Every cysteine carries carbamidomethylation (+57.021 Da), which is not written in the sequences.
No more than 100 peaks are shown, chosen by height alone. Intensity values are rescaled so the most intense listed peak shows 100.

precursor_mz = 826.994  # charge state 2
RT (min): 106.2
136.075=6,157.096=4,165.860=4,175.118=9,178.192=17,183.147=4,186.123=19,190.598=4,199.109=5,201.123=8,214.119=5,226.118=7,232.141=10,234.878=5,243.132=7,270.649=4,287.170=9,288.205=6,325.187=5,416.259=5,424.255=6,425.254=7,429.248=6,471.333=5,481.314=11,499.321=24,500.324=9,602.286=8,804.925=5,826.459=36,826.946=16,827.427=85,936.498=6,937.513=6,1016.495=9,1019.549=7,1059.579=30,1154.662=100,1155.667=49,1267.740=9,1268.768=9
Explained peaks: 175.12 y1 +R, 288.21 y2 +L, 1154.66 y10, 1267.74 y11 +I, 201.12 b2 +VT, 499.32 b5 +GKI, 481.31 b5-H2O, 186.12 int(GK), 287.17 int(TGK), 500.32 b5 M+1, 1155.67 y10 M+1
Sequences that fit:
1. VTGKIPAWLQGTLLR - highly likely, 90%
Mods: none
Monoisotopic mass: 1651.9774 Da
Explained intensity: 43%
Protein's organism: Homo sapiens
Stretches of unproven order: V1-T2, G3-K4, P6-L13

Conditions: The sample derives from Homo sapiens. Conditions of this sample: material: retinal pigment epithelium, organelle-enriched fraction; clinical group: no AMD (Minnesota Grading System stage 1). Enzyme used for proteolysis: trypsin. Acquisition was done on Orbitrap Fusion Lumos.